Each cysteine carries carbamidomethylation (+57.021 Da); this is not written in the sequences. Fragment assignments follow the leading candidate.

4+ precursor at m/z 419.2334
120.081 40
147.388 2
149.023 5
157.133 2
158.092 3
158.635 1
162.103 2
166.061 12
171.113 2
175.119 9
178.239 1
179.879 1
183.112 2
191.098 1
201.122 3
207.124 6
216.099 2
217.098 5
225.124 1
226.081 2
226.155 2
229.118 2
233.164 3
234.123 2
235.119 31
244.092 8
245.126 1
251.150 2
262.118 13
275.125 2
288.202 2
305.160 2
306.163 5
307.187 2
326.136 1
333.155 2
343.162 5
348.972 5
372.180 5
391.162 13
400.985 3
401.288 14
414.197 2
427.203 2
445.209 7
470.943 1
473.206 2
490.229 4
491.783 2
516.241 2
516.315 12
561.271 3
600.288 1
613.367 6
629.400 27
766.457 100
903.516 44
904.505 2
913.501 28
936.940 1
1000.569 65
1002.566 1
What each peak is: 175.119 = y1, 288.202 = y2, 401.288 = y3, 516.315 = y4, 629.400 = y5, 766.457 = y6, 903.516 = y7, 1000.569 = y8, 262.118 = b2, 391.162 = b3, 490.229 = b4, 561.271 = b5, 158.092 = y1-NH3, 491.783 = y8-H2O++, 473.206 = b4-NH3, 234.123 = a2, 171.113 = int(VA), 201.122 = int(EV-CO), 207.124 = int(PH-CO), 216.099 = int(NE-CO), 226.081 = int(NE-H2O), 229.118 = int(EV), 235.119 = int(PH), 244.092 = int(NE), 251.150 = int(HL), 275.125 = int(HH), 343.162 = int(NEV), 372.180 = int(PHH), 414.197 = int(NEVA), 600.288 = int(PHHLD), 120.081 = imm. F
Top candidate: FNEVAIPHHLDLLR
Conf.: confident, 99%
Elemental formula: C77H120N22O20
Bond coverage: 12 of 13
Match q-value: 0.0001
Measured neutral mass: 1672.904 Da
Order taken from the database: F1-N2

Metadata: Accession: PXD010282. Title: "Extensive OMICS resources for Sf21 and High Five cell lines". The study covers Spodoptera frugiperda and Trichoplusia ni. Recorded for this sample: strain: High Five; material: cells; extract: tryptic peptides, high pH reversed-phase prefractionated; method: MaxQuant Andromeda peak list, HCD FTMS. The proteins had been digested by trypsin. The software merged each recognised isotope cluster into one peak at charge 1.